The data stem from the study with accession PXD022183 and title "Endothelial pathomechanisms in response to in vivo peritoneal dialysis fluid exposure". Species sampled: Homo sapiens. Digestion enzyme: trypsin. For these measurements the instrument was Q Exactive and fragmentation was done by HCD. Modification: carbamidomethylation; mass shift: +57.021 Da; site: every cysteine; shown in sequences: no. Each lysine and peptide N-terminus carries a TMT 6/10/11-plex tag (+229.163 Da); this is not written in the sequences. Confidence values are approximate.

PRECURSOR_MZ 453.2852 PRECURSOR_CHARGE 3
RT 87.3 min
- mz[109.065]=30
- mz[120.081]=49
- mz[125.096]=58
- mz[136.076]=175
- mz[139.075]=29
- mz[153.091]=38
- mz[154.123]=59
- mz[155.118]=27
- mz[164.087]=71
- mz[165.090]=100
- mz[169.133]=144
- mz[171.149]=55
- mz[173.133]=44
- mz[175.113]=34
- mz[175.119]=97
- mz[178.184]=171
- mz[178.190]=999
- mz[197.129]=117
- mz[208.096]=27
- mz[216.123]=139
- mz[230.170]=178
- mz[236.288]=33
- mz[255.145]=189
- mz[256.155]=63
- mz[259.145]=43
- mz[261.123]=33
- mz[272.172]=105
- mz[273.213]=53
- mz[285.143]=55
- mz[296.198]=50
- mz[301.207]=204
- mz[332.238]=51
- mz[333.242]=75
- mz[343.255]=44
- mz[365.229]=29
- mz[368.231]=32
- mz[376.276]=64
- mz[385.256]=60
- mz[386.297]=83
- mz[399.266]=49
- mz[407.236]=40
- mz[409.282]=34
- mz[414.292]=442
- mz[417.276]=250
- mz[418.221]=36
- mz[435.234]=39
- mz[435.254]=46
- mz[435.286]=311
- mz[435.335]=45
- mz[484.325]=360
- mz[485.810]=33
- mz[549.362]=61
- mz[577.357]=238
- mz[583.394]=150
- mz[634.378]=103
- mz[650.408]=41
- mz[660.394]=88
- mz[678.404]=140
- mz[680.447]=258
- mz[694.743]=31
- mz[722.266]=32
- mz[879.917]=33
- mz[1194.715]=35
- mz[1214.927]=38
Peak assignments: 175.119: y1, 272.172: y2, 385.256: y3, 484.325: y4, 583.394: y5, 680.447: y6, 301.207: b1, 414.292: b2, 577.357: b3, 678.404: b4, 255.145: y2-NH3, 368.231: y3-NH3, 660.394: b4-H2O, 273.213: a1, 386.297: a2, 549.362: a3, 650.408: a4, 296.198: internal PVV, 409.282: internal PVVL, 136.076: imm Y, 230.170: tag ion
Putative IDs:
  ALYTPVVLPR, secure, 99%
PTMs: only the fixed ones; Calculated monoisotopic mass: 1356.8332 Da; Mass error: +0.4 ppm; Backbone bonds with an ion: 9 of 9; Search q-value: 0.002; From protein: Angiotensinogen (AGT, P01019); Position in protein: 219-228; Organism: Homo sapiens; Observed mass: 1356.834 Da; Peptide ends: one end was not made by the enzyme; Residues the ladder does not order: none